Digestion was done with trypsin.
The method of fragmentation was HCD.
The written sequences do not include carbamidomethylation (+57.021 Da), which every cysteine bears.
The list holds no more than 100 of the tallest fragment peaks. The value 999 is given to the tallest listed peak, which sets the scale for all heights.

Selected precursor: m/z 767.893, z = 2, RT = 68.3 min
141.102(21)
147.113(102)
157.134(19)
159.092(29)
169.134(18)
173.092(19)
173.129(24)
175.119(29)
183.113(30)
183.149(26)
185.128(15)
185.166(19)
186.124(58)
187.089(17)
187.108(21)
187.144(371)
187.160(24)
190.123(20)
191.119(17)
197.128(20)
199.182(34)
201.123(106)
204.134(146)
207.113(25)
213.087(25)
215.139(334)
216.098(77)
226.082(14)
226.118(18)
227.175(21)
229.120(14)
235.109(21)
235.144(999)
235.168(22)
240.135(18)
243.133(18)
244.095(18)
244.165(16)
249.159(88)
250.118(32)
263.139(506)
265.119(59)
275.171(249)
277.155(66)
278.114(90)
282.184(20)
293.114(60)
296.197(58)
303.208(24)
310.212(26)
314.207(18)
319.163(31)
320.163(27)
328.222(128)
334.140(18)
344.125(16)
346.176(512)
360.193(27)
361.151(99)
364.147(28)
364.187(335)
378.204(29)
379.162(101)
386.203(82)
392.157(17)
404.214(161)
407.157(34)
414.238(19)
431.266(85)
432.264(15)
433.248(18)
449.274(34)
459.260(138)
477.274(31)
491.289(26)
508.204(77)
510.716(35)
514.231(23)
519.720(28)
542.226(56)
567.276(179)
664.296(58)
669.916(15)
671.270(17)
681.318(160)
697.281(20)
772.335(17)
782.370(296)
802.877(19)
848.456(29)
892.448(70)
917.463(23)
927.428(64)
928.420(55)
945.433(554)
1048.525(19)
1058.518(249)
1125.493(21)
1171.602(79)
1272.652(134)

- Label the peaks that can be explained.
  235.144 -> a2, 945.433 -> y8, 346.176 -> b3-H2O, 263.139 -> b2, 187.144 -> internal TL-CO, 364.187 -> b3, 215.139 -> internal TL, 782.370 -> y7, 1058.518 -> y9, 275.171 -> y3, 567.276 -> y5, 404.214 -> y4, 681.318 -> y6, 204.134 -> y2, 459.260 -> b4-H2O, 1272.652 -> y11, 328.222 -> internal TLI, 201.123 -> internal VT, 147.113 -> y1, 379.162 -> internal YTN, 361.151 -> internal YTN-H2O, 278.114 -> internal NY, 249.159 -> internal IY-CO, 386.203 -> y4-H2O, 1171.602 -> y10, 216.098 -> internal TN, 508.204 -> internal TNYE, 277.155 -> internal IY, 927.428 -> y8-H2O, 293.114 -> internal YE, 265.119 -> internal YT, 186.124 -> y2-H2O, 296.197 -> internal VTL-H2O, 664.296 -> y6-NH3, 542.226 -> internal YTNY, 449.274 -> a4, 407.157 -> internal NYE, 199.182 -> internal LI-CO, 250.118 -> internal NY-CO, 477.274 -> b4, 183.113 -> internal VT-H2O, 378.204 -> internal IYT, 360.193 -> internal IYT-H2O, 310.212 -> internal TLI-H2O, 491.289 -> internal TLIY, 173.129 -> internal VT-CO, 227.175 -> internal LI, 187.108 -> y2-NH3, 197.128 -> internal TL-H2O, 314.207 -> internal VTL

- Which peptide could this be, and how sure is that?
    YVTLIYTNYEAGK [99%]

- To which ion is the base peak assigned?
  m/z 235.144 is labelled a2, which refers to the first 2 residues (YV), charge 1+, minus CO.